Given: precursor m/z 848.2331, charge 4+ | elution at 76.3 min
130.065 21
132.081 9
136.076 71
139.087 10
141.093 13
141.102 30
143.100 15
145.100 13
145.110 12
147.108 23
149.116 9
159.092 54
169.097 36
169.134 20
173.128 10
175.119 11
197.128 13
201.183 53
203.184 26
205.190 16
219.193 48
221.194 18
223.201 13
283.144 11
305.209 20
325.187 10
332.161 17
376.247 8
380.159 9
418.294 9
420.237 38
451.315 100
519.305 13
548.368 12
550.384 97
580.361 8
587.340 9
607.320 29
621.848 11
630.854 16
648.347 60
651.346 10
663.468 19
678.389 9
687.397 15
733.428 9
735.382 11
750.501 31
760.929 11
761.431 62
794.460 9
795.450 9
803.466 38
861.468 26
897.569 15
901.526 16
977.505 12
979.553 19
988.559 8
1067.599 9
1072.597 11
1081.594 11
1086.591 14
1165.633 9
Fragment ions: 451.315 (y1+), 550.384 (y2+), 663.468 (y3+), 750.501 (y4+), 897.569 (y5+), 420.237 (b1+), 519.305 (b2+), 648.347 (b3+), 761.431 (b4+), 1086.591 (b7+), 803.466 (b9++), 901.526 (b11++), 988.559 (b13++), 1081.594 (b14++), 1165.633 (b16++), 794.460 (b9-H2O++), 979.553 (b13-H2O++), 1072.597 (b14-H2O++), 141.102 (int. PA-CO), 169.097 (int. PA), 169.134 (int. PV-CO), 197.128 (int. PV), 332.161 (int. PAY), 136.076 (Y immonium), 159.092 (W immonium), 305.209 (cleaved tag)
Likeliest peptide: [iTRAQ8plex]-DVEIPLDSK[iTRAQ8plex]PVSSWPAYFSIVK[iTRAQ8plex]
Posterior probability: 0.99
Runners-up: none
Mods: an iTRAQ 8-plex tag on the N-terminus, an iTRAQ 8-plex tag on K9 and an iTRAQ 8-plex tag on K22
Elemental formula: C138[13C]21H249N34[15N]3O43
Intensity explained: 59%
Bond coverage: 15 of 21
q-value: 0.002
Protein's organism: Homo sapiens
Measured neutral mass: 3388.903 Da
Order taken from the database: P5-D7, S8-K9, P10-V11, P15-A16

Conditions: The sample material stems from Homo sapiens. Sample conditions: material: uterosacral ligament connective tissue. The proteins had been digested by trypsin. These spectra were measured on Q Exactive.